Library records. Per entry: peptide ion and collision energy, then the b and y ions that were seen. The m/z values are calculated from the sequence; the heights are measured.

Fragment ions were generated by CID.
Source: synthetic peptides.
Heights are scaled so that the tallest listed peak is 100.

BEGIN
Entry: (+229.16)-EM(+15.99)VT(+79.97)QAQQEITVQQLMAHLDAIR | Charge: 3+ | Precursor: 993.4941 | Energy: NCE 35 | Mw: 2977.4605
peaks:
359.240,31.0 (y3)
398.227,3.0 (y7(2+))
463.747,5.0 (y8(2+))
474.267,23.0 (y4)
506.248,7.0 (b2)
520.289,6.0 (y9(2+))
584.319,5.0 (y10(2+))
587.351,37.0 (y5)
605.317,24.0 (b3)
648.348,8.0 (y11(2+))
697.882,8.0 (y12(2+))
724.410,82.0 (y6)
748.406,23.0 (y13(2+))
786.331,7.0 (b4)
795.447,81.0 (y7)
804.948,19.0 (y14(2+))
869.469,14.0 (y15(2+))
914.389,18.0 (b5)
926.488,100.0 (y8)
933.499,42.0 (y16(2+))
997.528,2.0 (y17(2+))
1033.047,5.0 (y18(2+))
1039.572,70.0 (y9)
1097.076,20.0 (y19(2+))
1113.485,39.0 (b7)
1167.630,46.0 (y10)
1187.583,11.0 (y20(2+))
1196.566,19.0 (b18(2+))
1237.117,5.0 (y21(2+))
1241.543,17.0 (b8)
1253.108,23.0 (b19(2+))
1295.689,64.0 (y11)
1310.635,38.0 (y22(2+))
1346.140,7.0 (b21(2+))
1370.586,21.0 (b9)
1394.757,26.0 (y12)
1402.682,25.0 (b22(2+))
1483.670,19.0 (b10)
1495.805,33.0 (y13)
1584.718,3.0 (b11)
1608.889,6.0 (y14)
1683.786,6.0 (b12)
1737.932,3.0 (y15)
1811.845,4.0 (b13)
1865.990,1.0 (y16)
END

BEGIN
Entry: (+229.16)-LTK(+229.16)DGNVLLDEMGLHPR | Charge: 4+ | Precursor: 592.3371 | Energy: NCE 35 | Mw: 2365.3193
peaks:
175.119,1.0 (y1)
205.119,2.0 (y3(2+))
261.661,1.0 (y4(2+))
272.172,18.0 (y2)
290.172,3.0 (y5(2+))
343.254,2.0 (b1)
355.692,8.0 (y6(2+))
356.515,3.0 (y9(3+))
401.284,3.0 (b3(2+))
409.231,19.0 (y3)
420.213,5.0 (y7(2+))
444.302,1.0 (b2)
458.797,19.0 (b4(2+))
477.727,9.0 (y8(2+))
487.308,5.0 (b5(2+))
522.315,12.0 (y4)
534.269,13.0 (y9(2+))
544.329,100.0 (b6(2+))
579.336,70.0 (y5)
640.345,1.0 (y11(2+))
641.682,3.0 (y15(3+))
650.405,64.0 (b8(2+))
675.365,2.0 (y16(3+))
699.059,37.0 (b15(3+))
706.948,25.0 (b9(2+))
710.377,20.0 (y6)
725.877,2.0 (y13(2+))
731.410,5.0 (b16(3+))
764.461,43.0 (b10(2+))
801.560,2.0 (b3)
828.982,32.0 (b11(2+))
839.419,8.0 (y7)
894.503,4.0 (b12(2+))
923.013,23.0 (b13(2+))
954.446,15.0 (y8)
979.555,17.0 (b14(2+))
1067.530,8.0 (y9)
END

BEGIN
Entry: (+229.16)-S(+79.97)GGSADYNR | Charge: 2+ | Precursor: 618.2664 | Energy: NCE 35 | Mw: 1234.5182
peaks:
175.119,3.0 (y1)
289.162,4.0 (y2)
397.169,17.0 (b1)
452.225,100.0 (y3)
454.190,3.0 (b2)
511.211,6.0 (b3)
567.252,6.0 (y4)
598.244,8.0 (b4)
638.289,5.0 (y5)
669.281,4.0 (b5)
725.321,2.0 (y6)
782.343,4.0 (y7)
784.308,68.0 (b6)
839.364,28.0 (y8)
947.371,6.0 (b7)
1061.414,6.0 (b8)
END

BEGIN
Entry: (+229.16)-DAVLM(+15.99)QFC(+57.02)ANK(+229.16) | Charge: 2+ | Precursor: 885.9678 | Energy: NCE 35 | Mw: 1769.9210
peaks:
345.197,50.0 (b1)
376.276,25.0 (y1)
416.234,50.0 (b2)
515.303,100.0 (b3)
628.387,75.0 (b4)
721.386,75.0 (y4)
775.422,25.0 (b5)
868.455,75.0 (y5)
996.513,50.0 (y6)
1050.549,25.0 (b7)
1143.549,25.0 (y7)
1256.633,50.0 (y8)
1426.738,25.0 (y10)
END

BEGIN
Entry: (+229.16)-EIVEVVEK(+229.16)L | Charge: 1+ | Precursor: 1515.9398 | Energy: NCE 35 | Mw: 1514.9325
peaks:
472.297,6.0 (b2)
489.360,9.0 (y2)
571.365,8.0 (b3)
618.402,11.0 (y3)
700.408,36.0 (b4)
717.471,13.0 (y4)
799.476,35.0 (b5)
816.539,12.0 (y5)
898.545,32.0 (b6)
945.582,10.0 (y6)
1027.587,34.0 (b7)
1044.650,20.0 (y7)
1157.734,15.0 (y8)
1384.845,100.0 (b8)
END

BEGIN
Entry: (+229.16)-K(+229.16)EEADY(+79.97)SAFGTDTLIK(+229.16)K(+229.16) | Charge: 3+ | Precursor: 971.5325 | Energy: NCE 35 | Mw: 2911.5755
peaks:
358.739,7.0 (b2(2+))
367.270,3.0 (y2(2+))
376.276,84.0 (y1)
423.260,8.0 (b3(2+))
458.779,6.0 (b4(2+))
480.355,11.0 (y4(2+))
516.292,30.0 (b5(2+))
530.878,100.0 (y5(2+))
587.428,23.0 (b1)
588.392,10.0 (y6(2+))
637.807,8.0 (b6(2+))
638.916,12.0 (y7(2+))
667.426,36.0 (y8(2+))
681.323,16.0 (b7(2+))
716.471,49.0 (b2)
733.534,49.0 (y2)
740.961,26.0 (y9(2+))
776.479,41.0 (y10(2+))
790.376,20.0 (b9(2+))
818.887,19.0 (b10(2+))
819.995,23.0 (y11(2+))
845.513,44.0 (b3)
846.618,52.0 (y3)
869.410,8.0 (b11(2+))
916.550,21.0 (b4)
926.924,59.0 (b12(2+))
941.510,92.0 (y12(2+))
959.702,36.0 (y4)
977.448,6.0 (b13(2+))
999.023,21.0 (y13(2+))
1031.577,64.0 (b5)
1033.990,10.0 (b14(2+))
1034.542,24.0 (y14(2+))
1060.749,32.0 (y5)
1090.532,40.0 (b15(2+))
1099.063,8.0 (y15(2+))
1163.585,11.0 (y16(2+))
1175.776,19.0 (y6)
1269.161,26.0 (b16(2+))
1274.607,8.0 (b6)
1276.824,10.0 (y7)
1333.846,27.0 (y8)
1361.639,8.0 (b7)
1432.676,14.0 (b8)
1480.914,8.0 (y9)
1551.951,1.0 (y10)
1579.745,9.0 (b9)
1636.766,2.0 (b10)
1638.983,3.0 (y11)
1852.841,17.0 (b12)
1882.013,2.0 (y12)
END

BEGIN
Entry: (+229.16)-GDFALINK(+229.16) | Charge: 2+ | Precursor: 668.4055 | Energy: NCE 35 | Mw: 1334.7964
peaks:
287.192,5.0 (b1)
358.747,4.0 (y4(2+))
376.276,29.0 (y1)
402.219,69.0 (b2)
490.319,51.0 (y2)
525.313,4.0 (y7(2+))
549.287,20.0 (b3)
603.403,100.0 (y3)
620.324,38.0 (b4)
716.487,27.0 (y4)
733.408,44.0 (b5)
787.524,20.0 (y5)
846.492,31.0 (b6)
934.592,59.0 (y6)
960.535,11.0 (b7)
1049.619,5.0 (y7)
END

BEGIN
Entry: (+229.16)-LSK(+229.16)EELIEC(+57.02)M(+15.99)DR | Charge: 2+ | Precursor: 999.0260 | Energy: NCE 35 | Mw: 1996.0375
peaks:
911.970,50.0 (b11(2+))
952.423,50.0 (y7)
1045.629,50.0 (b5)
1400.840,100.0 (b8)
1822.933,100.0 (b11)
END

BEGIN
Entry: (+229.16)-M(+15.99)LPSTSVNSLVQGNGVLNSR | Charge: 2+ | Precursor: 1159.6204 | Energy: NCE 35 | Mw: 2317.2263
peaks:
376.194,40.0 (y3)
377.206,20.0 (b1)
490.290,20.0 (b2)
587.342,20.0 (b3)
645.368,80.0 (y6)
775.422,40.0 (b5)
816.432,60.0 (y8)
862.454,20.0 (b6)
866.453,20.0 (y17(2+))
914.979,40.0 (y18(2+))
944.491,60.0 (y9)
961.523,60.0 (b7)
1043.559,40.0 (y10)
1075.566,40.0 (b8)
1243.675,40.0 (y12)
1275.682,40.0 (b10)
1357.718,40.0 (y13)
1374.750,40.0 (b11)
1456.787,40.0 (y14)
1502.809,20.0 (b12)
1543.819,20.0 (y15)
1559.830,20.0 (b13)
1673.873,20.0 (b14)
1828.951,100.0 (y18)
1829.963,60.0 (b16)
1942.035,40.0 (y19)
1943.047,20.0 (b17)
END

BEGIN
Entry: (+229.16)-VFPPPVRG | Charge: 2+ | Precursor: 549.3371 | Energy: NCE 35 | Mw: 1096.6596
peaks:
232.140,2.0 (y2)
311.687,1.0 (y6(2+))
329.239,64.0 (b1)
331.209,1.0 (y3)
385.221,2.0 (y7(2+))
428.262,5.0 (y4)
476.307,100.0 (b2)
511.821,68.0 (b7(2+))
525.314,14.0 (y5)
573.360,8.0 (b3)
622.367,86.0 (y6)
670.413,1.0 (b4)
769.436,86.0 (y7)
866.534,10.0 (b6)
END